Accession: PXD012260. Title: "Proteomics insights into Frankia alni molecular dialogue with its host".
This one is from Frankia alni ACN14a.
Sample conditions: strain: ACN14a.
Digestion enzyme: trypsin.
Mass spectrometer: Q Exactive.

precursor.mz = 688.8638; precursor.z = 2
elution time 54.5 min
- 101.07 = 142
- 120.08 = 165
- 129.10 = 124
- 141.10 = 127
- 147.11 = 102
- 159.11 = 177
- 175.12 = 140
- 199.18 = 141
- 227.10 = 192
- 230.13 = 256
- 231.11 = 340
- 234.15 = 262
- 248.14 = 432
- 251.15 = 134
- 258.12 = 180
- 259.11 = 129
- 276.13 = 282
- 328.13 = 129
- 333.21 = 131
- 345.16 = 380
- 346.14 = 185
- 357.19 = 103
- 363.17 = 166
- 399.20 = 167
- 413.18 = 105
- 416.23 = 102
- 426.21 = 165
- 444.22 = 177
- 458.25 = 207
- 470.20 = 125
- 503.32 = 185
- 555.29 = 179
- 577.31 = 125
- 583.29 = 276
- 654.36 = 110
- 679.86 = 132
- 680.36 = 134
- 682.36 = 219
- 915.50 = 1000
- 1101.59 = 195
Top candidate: QFSVPEWGLVSK, 99%
Mods: none
Monoisotopic mass: 1375.7136 Da
Mass error: -0.4 ppm
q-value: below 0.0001
Source protein: GH26 domain-containing protein (FRAAL0656, Q0RSX4)
Location: 368-379
Measured neutral mass: 1375.713 Da
Order not shown by the fragments: Q1-F2, P5-W7, G8-L9
Fragment annotation:
mz,ion
147.11,y1
234.15,y2
333.21,y3
503.32,y5
915.50,y8
458.25,y8(2+)
1101.59,y10
276.13,b2
363.17,b3
129.10,y1-H2O
258.12,b2-H2O
259.11,b2-NH3
345.16,b3-H2O
346.14,b3-NH3
444.22,b4-H2O
101.07,a1
248.14,a2
679.86,prec-H2O(2+)
227.10,internal-PE
357.19,internal-WGL
413.18,internal-PEW
470.20,internal-PEWG
583.29,internal-PEWGL
682.36,internal-PEWGLV
120.08,immonium F
680.36,prec-H2O(2+)+i